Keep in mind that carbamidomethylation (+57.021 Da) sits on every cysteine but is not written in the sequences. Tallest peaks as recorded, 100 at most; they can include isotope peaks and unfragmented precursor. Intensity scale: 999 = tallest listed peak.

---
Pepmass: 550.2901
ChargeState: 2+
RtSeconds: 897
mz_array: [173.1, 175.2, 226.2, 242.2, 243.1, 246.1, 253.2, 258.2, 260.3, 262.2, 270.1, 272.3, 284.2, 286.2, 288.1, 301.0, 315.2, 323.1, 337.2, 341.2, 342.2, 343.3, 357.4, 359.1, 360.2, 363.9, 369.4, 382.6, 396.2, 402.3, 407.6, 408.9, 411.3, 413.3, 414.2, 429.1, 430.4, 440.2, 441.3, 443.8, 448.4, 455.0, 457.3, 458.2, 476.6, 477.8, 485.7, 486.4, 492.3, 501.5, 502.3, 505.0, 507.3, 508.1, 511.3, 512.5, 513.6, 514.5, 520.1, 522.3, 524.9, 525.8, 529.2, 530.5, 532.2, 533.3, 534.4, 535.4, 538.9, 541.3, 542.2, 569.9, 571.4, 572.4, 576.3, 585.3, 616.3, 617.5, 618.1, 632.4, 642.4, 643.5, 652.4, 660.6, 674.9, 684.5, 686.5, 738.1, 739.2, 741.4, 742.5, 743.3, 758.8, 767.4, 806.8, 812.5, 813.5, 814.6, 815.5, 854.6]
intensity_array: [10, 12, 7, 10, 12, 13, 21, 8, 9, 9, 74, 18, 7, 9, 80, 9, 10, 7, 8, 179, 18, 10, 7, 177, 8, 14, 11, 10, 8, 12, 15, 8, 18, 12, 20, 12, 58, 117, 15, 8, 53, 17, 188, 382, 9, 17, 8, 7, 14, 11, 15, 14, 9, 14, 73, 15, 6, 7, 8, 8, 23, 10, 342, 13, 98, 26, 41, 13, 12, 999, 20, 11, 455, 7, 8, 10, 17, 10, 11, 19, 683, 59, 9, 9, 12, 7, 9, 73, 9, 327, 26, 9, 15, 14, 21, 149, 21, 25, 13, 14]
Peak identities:
  270.1 b_3-H2O
  288.1 b_3
  341.2 b_4-H2O
  359.1 b_4
  360.2 b_4 isotope
  440.2 b_5-H2O
  441.3 b_5-H2O isotope
  448.4 y_9-H2O^2+
  457.3 y_9^2+ or y_4-NH3
  458.2 b_5
  511.3 b_6-H2O
  512.5 b_6-H2O isotope
  529.2 b_6
  541.3 precursor-H2O^2+
  571.4 y_5
  572.4 y_5 isotope
  642.4 y_6
  643.5 y_6 isotope
  741.4 y_7
  742.5 y_7 isotope
  812.5 y_8
  813.5 y_8 isotope
Best hit: DATAVAPEVAR
Chance of being right: 99%
Not ruled out: nothing close
Modifications: none; Monoisotopic mass: 1098.5669 Da; Precursor error: -1.2 ppm; Intensity explained: 79%; Bond coverage: 4 of 10; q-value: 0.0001; Protein match: Uncharacterized protein (Tb09.160.4750, Q38ET1); Protein positions: 383-393; Organism: Trypanosoma brucei

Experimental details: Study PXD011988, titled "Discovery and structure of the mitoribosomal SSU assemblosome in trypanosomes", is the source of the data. The sample comes from Trypanosoma brucei brucei TREU927. Enzymatic digestion was performed using trypsin. Recorded on LTQ Orbitrap Elite. Fragment tolerance: 0.5 m/z.